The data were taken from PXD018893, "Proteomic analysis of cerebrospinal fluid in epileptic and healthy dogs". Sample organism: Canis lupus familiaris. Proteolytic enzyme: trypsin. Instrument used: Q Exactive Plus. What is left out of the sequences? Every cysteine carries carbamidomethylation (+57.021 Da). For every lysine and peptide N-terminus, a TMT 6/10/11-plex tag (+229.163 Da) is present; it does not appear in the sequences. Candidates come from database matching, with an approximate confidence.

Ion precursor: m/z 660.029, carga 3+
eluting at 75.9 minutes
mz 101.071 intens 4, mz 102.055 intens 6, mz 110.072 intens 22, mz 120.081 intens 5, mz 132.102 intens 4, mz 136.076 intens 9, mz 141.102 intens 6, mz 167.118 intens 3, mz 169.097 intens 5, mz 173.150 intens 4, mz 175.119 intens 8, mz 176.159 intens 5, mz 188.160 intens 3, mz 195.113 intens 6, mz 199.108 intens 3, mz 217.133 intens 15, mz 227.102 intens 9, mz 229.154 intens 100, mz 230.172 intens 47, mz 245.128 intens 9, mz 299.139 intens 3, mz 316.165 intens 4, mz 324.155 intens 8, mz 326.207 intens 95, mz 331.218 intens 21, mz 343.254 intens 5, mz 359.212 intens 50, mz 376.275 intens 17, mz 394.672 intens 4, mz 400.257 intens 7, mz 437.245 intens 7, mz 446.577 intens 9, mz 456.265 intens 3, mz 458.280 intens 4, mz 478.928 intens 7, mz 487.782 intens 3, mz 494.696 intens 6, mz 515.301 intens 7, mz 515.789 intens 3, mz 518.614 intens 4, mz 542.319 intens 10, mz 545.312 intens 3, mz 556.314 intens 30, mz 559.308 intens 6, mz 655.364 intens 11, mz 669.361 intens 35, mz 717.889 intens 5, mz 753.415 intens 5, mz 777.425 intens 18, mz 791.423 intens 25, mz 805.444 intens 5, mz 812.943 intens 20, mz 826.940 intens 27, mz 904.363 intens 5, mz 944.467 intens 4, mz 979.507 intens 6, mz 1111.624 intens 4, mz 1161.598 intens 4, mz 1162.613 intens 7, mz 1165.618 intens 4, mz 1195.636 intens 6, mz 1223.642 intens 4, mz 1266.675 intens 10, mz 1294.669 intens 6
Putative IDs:
  EPPPRPAHPEPFAPPL (confidence 0.99)
PTMs: only the fixed ones
Chemical formula: C91[13C]4H141N22[15N]O23
Calculated mass: 1977.0675 Da
Intensity explained: 70%
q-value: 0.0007
Termini: one end was not made by the enzyme
Order taken from the database: P3-A7, P9-E10
Matched peaks: 229.154 = y2; 326.207 = y3; 359.212 = b1; 230.172 = whole tag; 669.361 = b10 2+; 556.314 = b8 2+; 826.940 = b13 2+; 791.423 = b12 2+; 110.072 = immonium H; 331.218 = a1; 217.133 = internal PF-CO; 245.128 = internal PF; 227.102 = internal PE; 324.155 = internal PEP; 559.308 = internal PRPAH; 195.113 = internal PP; 102.055 = immonium E; 141.102 = internal PA-CO; 169.097 = internal PA; 120.081 = immonium F; 717.889 = b11 2+; 132.102 = y1; 316.165 = internal PFA; 1111.624 = b8; 199.108 = internal PE-CO; 167.118 = internal PP-CO; 487.782 = b7 2+; 456.265 = b2